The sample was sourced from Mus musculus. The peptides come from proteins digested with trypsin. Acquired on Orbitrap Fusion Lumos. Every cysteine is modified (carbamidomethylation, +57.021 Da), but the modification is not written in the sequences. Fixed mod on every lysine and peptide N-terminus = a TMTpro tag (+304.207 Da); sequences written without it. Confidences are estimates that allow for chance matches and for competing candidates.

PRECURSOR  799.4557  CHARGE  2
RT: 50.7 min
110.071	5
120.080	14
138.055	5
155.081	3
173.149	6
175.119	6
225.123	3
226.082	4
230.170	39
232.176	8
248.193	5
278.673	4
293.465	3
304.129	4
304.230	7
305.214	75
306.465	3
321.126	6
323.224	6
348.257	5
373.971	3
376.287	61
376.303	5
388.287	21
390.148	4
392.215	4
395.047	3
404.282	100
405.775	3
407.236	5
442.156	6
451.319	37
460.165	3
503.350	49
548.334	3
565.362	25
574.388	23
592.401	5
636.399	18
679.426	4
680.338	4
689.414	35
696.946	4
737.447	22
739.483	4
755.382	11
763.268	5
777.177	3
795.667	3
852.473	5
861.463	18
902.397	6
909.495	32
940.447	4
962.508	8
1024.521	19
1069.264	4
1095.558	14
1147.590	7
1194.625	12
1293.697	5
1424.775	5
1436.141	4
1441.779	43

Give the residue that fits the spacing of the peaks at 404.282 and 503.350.
The gap comes to 99.068. The residue that fits is valine (V), residue mass 99.068.

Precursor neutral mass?
The neutral mass is 1596.897 Da, from (m/z − 1.00728) × 2.

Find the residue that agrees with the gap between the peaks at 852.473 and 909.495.
Between the peaks lies a gap of 57.022, matching glycine (G), for which the residue mass is 57.021.

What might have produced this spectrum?
VVAN(+0.98)GDTANK
Confidence in the match: firm
Also possible: none found

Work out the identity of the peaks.
305.214: tag ion; 376.287: a1; 404.282: b1; 451.319: y1; 503.350: b2; 548.334: y2-NH3; 565.362: y2; 574.388: b3; 636.399: y3; 689.414: b4; 737.447: y4; 852.473: y5; 861.463: b6; 909.495: y6; 962.508: b7; 1024.521: y7; 1095.558: y8; 1147.590: b9; 1194.625: y9